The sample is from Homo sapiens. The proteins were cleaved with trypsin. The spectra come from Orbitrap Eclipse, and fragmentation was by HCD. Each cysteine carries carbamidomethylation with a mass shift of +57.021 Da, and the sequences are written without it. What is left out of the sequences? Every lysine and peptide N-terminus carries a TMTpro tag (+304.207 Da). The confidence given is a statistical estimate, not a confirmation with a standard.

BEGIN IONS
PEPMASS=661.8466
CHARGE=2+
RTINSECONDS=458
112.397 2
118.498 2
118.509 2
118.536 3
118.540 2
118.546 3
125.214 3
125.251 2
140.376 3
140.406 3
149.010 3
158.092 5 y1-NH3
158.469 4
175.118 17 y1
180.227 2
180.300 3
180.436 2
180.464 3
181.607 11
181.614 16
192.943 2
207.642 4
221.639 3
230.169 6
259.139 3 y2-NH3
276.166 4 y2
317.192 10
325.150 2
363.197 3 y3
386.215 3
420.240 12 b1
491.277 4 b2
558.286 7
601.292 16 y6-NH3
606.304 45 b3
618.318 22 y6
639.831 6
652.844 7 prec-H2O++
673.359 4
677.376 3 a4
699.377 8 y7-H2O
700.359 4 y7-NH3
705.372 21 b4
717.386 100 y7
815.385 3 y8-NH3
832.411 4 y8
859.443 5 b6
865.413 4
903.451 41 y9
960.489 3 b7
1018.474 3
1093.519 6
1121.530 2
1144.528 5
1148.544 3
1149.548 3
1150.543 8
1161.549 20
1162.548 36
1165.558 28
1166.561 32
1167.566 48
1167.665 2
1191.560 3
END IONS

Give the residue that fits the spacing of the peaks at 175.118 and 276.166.
The gap amounts to 101.048; the matching residue is threonine (T) at residue mass 101.048.

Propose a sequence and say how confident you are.
DADVPGTSTR
Probability correct: 99%

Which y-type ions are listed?
y1, y2, y3, y6, y7, y8 and y9.